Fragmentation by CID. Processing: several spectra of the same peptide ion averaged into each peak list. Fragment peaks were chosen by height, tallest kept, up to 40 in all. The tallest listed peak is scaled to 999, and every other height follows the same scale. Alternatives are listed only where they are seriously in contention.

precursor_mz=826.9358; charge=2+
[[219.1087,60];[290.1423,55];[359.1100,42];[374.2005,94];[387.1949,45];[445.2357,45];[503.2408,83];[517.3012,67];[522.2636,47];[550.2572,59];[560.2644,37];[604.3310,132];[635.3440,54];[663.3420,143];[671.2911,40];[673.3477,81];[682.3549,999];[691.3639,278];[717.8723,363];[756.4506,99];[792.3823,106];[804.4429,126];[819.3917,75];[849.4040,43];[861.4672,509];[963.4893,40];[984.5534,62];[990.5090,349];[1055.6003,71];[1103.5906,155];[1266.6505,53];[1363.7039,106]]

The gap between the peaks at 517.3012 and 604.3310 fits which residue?
The match is serine (S): gap 87.0298, residue mass 87.0320.

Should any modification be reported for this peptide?
No, none to report.

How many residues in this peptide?
Peptide length = 15 residues.

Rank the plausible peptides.
AFAPYLEGLSSTQLR [99%]

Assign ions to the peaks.
b2 at 219.1087 | b3 at 290.1423 | int PYL at 374.2005 | b4 at 387.1949 | int APYL at 445.2357 | int PYLE at 503.2408 | y4 at 517.3012 | a5 at 522.2636 | b5 at 550.2572 | int PYLEG at 560.2644 | y5 at 604.3310 | a6 at 635.3440 | b6 at 663.3420 | y6-18 at 673.3477 | y12^2 at 682.3549 | y6 at 691.3639 | y13^2 at 717.8723 | b7 at 792.3823 | y7 at 804.4429 | b8 at 849.4040 | y8 at 861.4672 | y9 at 990.5090 | y10 at 1103.5906 | y11 at 1266.6505 | y12 at 1363.7039

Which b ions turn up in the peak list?
b2, b3, b4, b5, b6, b7 and b8.

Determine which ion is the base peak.
Assignment for m/z 682.3549: y12^2, i.e. the last 12 residues (PYLEGLSSTQLR), charge 2+.